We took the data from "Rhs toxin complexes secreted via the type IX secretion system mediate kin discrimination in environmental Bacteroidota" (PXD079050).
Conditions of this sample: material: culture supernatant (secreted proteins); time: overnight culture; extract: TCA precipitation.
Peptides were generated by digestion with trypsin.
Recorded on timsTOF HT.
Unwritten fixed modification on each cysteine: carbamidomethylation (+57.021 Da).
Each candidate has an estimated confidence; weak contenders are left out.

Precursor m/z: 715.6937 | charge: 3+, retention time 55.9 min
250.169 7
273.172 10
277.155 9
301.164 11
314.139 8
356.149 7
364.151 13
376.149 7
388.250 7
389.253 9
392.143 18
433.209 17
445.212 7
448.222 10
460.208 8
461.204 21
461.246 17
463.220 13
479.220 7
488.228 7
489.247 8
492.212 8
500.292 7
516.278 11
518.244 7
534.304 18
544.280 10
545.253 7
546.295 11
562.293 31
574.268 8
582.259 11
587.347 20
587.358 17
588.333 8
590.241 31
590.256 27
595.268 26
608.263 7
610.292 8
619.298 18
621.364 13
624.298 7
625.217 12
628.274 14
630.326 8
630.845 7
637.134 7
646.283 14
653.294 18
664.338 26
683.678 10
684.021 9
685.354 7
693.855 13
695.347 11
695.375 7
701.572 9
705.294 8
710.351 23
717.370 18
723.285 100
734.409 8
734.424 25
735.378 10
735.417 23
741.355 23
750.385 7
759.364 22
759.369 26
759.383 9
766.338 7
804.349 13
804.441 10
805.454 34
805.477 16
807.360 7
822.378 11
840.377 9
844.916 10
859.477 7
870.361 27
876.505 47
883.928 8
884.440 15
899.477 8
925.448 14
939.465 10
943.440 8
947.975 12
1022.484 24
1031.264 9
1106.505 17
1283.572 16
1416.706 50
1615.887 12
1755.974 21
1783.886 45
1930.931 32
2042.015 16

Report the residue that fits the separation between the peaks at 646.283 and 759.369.
The two peaks differ by 113.086; this matches leucine or isoleucine (L/I), residue mass 113.084.

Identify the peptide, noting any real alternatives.
ETTQWLPSYYAAFAQIQK - 99%

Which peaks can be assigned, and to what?
314.139 = b3-H2O | 388.250 = y3 | 460.208 = b4 | 587.347 = y5 | 628.274 = b5-H2O | 646.283 = b5 | 685.354 = y12-NH3++ | 693.855 = y12++ | 734.424 = y6 | 741.355 = b6-H2O | 750.385 = y13++ | 759.369 = b6 | 805.454 = y7 | 859.477 = y8-NH3 | 876.505 = y8 | 925.448 = b8-H2O | 943.440 = b8 | 1106.505 = b9

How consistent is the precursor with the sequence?
The calculated value is m/z 715.6932, and the resulting error is +0.7 ppm.

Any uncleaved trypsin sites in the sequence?
No missed cleavages.